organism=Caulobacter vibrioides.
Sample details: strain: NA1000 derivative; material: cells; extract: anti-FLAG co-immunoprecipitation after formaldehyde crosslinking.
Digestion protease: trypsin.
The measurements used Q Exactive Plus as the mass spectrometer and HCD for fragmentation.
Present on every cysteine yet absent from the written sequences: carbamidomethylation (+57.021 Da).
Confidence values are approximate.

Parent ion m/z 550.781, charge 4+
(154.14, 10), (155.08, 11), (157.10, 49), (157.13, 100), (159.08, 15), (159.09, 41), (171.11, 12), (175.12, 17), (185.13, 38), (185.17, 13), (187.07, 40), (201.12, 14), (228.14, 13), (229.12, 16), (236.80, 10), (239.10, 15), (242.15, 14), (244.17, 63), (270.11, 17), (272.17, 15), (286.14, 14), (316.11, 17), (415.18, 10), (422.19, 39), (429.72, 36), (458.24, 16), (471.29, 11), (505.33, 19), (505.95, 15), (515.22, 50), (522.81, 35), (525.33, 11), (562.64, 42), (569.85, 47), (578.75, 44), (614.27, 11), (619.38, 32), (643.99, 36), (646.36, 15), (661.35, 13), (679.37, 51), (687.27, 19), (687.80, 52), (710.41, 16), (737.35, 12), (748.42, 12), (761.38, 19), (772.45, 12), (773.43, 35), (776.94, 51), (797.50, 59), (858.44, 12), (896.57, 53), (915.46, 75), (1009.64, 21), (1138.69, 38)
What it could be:
#1 GGREDGDRPTDAFVWIRPR [99%]
Chemical formula: C95H146N32O29
Calculated monoisotopic mass: 2199.0933 Da
Matched intensity: 31%
Bonds covered: 10 of 18
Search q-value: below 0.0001
Protein match: Ribonuclease E (rne, A0A0H3CAR6)
Location: 673-691
Species: Caulobacter vibrioides
Precursor neutral mass: 2199.095 Da
What each peak is:
(154.14, 10) "?", (155.08, 11) "?", (157.10, 49) "?", (157.13, 100) "?", (159.08, 15) "?", (159.09, 41) "W immonium", (171.11, 12) "?", (175.12, 17) "y1", (185.13, 38) "?", (185.17, 13) "?", (187.07, 40) "?", (201.12, 14) "?", (228.14, 13) "?", (229.12, 16) "?", (236.80, 10) "?", (239.10, 15) "?", (242.15, 14) "?", (244.17, 63) "?", (270.11, 17) "?", (272.17, 15) "y2", (286.14, 14) "?", (316.11, 17) "?", (415.18, 10) "?", (422.19, 39) "b8++", (429.72, 36) "?", (458.24, 16) "?", (471.29, 11) "?", (505.33, 19) "?", (505.95, 15) "?", (515.22, 50) "b5", (522.81, 35) "y8++", (525.33, 11) "?", (562.64, 42) "y14+++", (569.85, 47) "?", (578.75, 44) "b11++", (614.27, 11) "b12++", (619.38, 32) "?", (643.99, 36) "y16+++", (646.36, 15) "?", (661.35, 13) "?", (679.37, 51) "y11++", (687.27, 19) "b7", (687.80, 52) "b13++", (710.41, 16) "y5-NH3", (737.35, 12) "b14++", (748.42, 12) "y12-H2O++", (761.38, 19) "?", (772.45, 12) "?", (773.43, 35) "?", (776.94, 51) "?", (797.50, 59) "?", (858.44, 12) "?", (896.57, 53) "?", (915.46, 75) "?", (1009.64, 21) "?", (1138.69, 38) "?"
Another precursor seems to contribute: VGEEVEIVGIRPVQK, charge 3, m/z 551.32; its peaks: b2 157.10; b3 286.14; b4 415.18; y4 471.29; y7 797.50; y8 896.57; y10 1138.69